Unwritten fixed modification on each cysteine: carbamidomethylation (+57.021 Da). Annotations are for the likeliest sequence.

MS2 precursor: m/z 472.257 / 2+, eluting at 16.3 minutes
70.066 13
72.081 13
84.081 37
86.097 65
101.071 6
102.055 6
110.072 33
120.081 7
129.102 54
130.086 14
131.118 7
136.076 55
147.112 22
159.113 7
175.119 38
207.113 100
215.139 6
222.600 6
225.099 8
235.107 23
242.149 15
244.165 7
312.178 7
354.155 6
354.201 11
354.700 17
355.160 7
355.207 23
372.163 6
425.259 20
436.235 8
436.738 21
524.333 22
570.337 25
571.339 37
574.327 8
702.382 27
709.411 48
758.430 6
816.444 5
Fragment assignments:
V immonium	72.081
L/I immonium	86.097
Q immonium	101.071
H immonium	110.072
Y immonium	136.076
y1	175.119
a2	207.113
b2	235.107
y2	312.178
y6^2	355.207
y3	425.259
y7^2	436.738
y4	524.333
y6	709.411
Interpretation: AYGQVLHR (prob. 99%)
Explained intensity: 56%; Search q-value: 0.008; Protein: aldehyde dehydrogenase (NAD(+)) (PSYICH_LOCUS6667, A0A9P0CUI6); Position in protein: 353-360; Protein's organism: Psylliodes chrysocephalus; Measured neutral mass: 942.499 Da

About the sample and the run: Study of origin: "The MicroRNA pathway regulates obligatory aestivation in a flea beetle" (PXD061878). Source organism: Psylliodes chrysocephalus. Experimental condition: material: whole body, adult females (pool of 4). Cleaved with trypsin. The peptide ions were fragmented by HCD; the mass spectrometer was Q Exactive.